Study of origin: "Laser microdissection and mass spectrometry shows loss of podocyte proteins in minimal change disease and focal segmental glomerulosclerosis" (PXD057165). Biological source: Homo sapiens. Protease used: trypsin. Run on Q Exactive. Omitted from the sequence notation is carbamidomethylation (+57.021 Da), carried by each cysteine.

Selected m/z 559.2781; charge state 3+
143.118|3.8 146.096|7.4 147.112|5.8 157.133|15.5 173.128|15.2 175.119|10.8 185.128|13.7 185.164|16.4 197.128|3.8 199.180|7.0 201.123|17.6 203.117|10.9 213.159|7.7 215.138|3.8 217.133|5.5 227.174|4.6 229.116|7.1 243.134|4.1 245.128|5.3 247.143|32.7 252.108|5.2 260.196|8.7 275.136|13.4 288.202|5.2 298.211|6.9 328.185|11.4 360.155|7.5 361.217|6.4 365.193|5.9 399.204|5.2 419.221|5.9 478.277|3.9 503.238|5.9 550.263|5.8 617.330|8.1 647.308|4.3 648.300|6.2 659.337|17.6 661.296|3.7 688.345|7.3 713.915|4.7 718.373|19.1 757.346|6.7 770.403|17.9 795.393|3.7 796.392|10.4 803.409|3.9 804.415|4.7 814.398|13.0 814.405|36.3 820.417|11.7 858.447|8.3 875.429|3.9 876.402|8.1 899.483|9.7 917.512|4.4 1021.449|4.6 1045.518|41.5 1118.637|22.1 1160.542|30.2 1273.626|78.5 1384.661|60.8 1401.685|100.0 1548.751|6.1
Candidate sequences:
1. [+26.0157]-TFQLDTAVDRPCAR: 65%
Peak annotations: y1+ 175.119, internal-LD-CO 201.123, internal-LD 229.116, a2+ 247.143, b2+ 275.136, y4+ 503.238, y5+ 659.337, y9+ 1045.518, y10+ 1160.542, y11+ 1273.626, y12-NH3+ 1384.661, y12+ 1401.685, y13+ 1548.751